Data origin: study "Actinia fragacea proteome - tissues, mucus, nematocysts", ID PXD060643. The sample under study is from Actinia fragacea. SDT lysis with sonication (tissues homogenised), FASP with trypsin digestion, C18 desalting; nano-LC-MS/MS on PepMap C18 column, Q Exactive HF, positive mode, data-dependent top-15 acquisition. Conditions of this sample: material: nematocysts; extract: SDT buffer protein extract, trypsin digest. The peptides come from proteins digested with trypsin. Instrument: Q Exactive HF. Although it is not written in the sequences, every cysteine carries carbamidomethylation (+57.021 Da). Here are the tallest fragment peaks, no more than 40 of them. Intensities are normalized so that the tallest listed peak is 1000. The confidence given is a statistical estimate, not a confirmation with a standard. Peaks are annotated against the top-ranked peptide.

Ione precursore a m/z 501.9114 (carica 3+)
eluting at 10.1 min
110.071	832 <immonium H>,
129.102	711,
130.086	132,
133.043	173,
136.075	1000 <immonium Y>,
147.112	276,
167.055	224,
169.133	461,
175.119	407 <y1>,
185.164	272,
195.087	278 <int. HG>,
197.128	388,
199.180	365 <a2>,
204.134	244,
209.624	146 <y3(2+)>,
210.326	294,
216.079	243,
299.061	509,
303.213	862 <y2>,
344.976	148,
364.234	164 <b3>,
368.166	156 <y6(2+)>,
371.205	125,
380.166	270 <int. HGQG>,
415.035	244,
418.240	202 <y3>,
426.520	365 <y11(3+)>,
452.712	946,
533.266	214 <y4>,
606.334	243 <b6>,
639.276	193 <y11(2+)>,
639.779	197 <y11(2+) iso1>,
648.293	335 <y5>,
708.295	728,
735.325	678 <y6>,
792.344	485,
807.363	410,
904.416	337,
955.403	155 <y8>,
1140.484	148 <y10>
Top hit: IIHGQGYSDDDKR
Match confidence: 0.99
Modifications: none; Molecular formula: C63H98N20O23; Matched intensity: 50%; Bond coverage: 10 of 12; Observed mass: 1502.712 Da; Order not fixed by the main ion series: G4-Q5